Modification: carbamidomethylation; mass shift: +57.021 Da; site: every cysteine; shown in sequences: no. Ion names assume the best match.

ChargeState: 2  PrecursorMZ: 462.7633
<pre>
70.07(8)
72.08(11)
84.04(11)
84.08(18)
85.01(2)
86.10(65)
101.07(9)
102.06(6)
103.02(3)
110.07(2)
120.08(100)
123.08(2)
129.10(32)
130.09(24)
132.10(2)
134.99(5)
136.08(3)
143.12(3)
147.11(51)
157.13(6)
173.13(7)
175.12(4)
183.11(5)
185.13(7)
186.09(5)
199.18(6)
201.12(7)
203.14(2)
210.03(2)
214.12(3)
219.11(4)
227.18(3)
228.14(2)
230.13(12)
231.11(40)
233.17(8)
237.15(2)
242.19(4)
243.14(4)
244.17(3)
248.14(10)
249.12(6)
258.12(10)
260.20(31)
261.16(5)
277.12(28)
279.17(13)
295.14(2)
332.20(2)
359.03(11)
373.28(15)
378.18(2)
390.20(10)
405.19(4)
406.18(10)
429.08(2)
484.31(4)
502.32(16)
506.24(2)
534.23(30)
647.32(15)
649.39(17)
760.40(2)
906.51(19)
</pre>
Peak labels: y1 147.11 | y2 260.20 | y3 373.28 | y4 502.32 | y5 649.39 | y1-H2O 129.10 | y1-NH3 130.09 | y2-H2O 242.19 | y4-H2O 484.31 | b2-H2O 258.12 | b3-H2O 405.19 | b3-NH3 406.18 | b4-H2O 534.23 | b5-H2O 647.32 | b6-H2O 760.40 | a1 101.07 | a2 248.14 | int. IL-CO 199.18 | int. IL 227.18 | int. EI 243.14 | int. FE-CO 249.12 | int. FE 277.12 | int. FF 295.14 | int. FEI 390.20 | Imm-E-H2O 84.04 | Imm-K-NH3 84.08 | Imm-L/I 86.10 | Imm-E 102.06 | Imm-F 120.08
First choice: QFFEILK [near certain]
Modifications: none | Precursor error: +0.4 ppm | Explained intensity: 71% | Cleavages seen: 5 of 6 | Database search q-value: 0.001 | Source protein: Arginine--tRNA ligase, cytoplasmic (YDR341C, Q05506) | Organism: Saccharomyces cerevisiae | Neutral mass: 923.512 Da

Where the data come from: Species listed for the study: Chlamydomonas reinhardtii and Saccharomyces cerevisiae. The sample: material: cell lysate; medium: full medium with 2% glucose; extract: GFP-Trap co-immunoprecipitation, on-bead tryptic digest. The protein sample was treated with trypsin for digestion. These spectra were measured on Q Exactive HF. Fragment peaks have been charge-reduced to 1+ wherever their charge could be determined.